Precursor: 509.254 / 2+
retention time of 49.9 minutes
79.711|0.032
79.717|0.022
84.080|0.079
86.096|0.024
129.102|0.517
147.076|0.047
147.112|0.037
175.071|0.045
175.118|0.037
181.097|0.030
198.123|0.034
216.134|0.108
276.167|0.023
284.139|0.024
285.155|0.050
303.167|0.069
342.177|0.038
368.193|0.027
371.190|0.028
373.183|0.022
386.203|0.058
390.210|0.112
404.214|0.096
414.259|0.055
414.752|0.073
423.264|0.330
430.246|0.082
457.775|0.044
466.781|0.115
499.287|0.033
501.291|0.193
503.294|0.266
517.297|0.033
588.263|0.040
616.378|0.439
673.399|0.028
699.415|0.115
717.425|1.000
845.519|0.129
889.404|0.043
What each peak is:
ion	m/z
y1 +K	147.112
y3 +PW	430.246
y7	889.404
b5	588.263
y1-H2O	129.102
imm(K-NH3)	84.080
Leading candidate: KTENDPWK, highly likely, 90%
Mods: none | Formula: C45H68N12O15 | Theoretical neutral mass: 1016.4927 Da | Explained intensity: 17% | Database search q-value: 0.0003 | Measured neutral mass: 1016.493 Da

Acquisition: The sample: organism: Saccharomyces cerevisiae. Cleavage enzyme: trypsin. Acquired with HCD fragmentation.